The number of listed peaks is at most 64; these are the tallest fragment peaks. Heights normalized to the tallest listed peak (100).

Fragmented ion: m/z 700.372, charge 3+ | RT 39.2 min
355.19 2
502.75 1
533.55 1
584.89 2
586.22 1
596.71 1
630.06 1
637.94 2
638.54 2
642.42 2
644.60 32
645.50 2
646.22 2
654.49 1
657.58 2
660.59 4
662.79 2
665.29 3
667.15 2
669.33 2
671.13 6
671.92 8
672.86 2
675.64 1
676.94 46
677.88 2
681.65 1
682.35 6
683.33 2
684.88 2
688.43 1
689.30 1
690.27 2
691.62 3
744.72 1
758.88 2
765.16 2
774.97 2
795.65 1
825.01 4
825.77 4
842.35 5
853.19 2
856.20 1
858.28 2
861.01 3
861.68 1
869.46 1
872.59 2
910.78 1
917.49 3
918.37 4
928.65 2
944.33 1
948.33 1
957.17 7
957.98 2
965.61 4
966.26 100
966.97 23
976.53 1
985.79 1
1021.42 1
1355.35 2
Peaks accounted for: y10++ (584.89) | y6+ or y17+++ (644.60) | b7+ (665.29) | y18+++ (676.94) | y14++ (825.01) | y16++ (917.49) | y17-H2O++ (957.17) | y17++ (966.26)
Proposed sequence: APPNATLEHFYLTSGKQPK (99%)
Formula: C96H147N25O28; Explained intensity: 58%; Bonds covered: 6 of 18; From protein: Ceramide synthase 2 (CERS2, Q96G23); Location: 78-96; Protein's organism: Homo sapiens; Measured neutral mass: 2098.094 Da

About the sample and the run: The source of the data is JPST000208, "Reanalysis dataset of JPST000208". Source organism: Homo sapiens. The sample: material: cultured cells; health: colorectal cancer; mixed cell lines: SW480 (non-metastatic) and SW620 (metastatic). Proteins were subjected to digestion with trypsin. Instrument used: LTQ Orbitrap Velos. Low-resolution MS/MS; allow 0.5 m/z on fragment masses.